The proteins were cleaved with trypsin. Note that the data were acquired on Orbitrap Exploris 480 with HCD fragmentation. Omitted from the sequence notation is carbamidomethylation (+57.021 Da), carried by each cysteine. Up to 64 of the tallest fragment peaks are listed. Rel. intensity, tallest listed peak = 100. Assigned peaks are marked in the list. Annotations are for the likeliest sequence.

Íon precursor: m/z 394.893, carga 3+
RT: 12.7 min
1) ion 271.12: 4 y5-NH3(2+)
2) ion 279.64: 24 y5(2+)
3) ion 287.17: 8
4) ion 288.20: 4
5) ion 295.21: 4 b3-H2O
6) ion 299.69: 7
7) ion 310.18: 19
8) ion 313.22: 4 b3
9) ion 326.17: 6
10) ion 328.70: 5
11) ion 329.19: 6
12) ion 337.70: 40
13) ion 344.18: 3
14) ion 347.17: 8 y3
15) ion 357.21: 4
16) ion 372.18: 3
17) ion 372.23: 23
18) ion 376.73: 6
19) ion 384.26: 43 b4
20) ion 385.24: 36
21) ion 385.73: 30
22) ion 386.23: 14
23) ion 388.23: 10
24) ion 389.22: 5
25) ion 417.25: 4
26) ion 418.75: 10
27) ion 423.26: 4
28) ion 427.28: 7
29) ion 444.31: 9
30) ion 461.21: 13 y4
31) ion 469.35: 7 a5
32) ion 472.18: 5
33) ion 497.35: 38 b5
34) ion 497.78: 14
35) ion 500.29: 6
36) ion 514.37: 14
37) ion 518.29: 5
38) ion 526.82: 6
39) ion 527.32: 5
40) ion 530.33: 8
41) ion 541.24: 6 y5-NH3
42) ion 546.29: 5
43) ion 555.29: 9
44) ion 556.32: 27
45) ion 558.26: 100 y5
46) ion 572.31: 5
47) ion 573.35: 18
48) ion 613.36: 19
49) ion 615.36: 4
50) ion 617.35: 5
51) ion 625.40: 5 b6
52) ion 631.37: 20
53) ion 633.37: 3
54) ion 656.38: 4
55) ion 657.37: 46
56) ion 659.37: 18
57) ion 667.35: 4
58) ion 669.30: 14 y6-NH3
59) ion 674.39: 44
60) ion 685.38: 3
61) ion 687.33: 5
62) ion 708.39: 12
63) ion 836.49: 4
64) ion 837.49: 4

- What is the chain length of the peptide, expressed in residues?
  The peptide is 11 residues long.

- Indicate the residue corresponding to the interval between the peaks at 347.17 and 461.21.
  The gap equals 114.04 and corresponds to asparagine (N), which has a residue mass of 114.04.

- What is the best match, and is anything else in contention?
  KALALQPNDGR
Estimated confidence: 0.98
Competing matches: none

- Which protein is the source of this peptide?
  TPR domain protein (MXAN_1948, Q1DAY7), residues 298 to 308.

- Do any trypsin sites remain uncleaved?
  1 left uncut: after K1.

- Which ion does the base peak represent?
  m/z 558.26 is y5: the last 5 residues (PNDGR), charge 1+.

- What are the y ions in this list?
  y3, y4 and y5.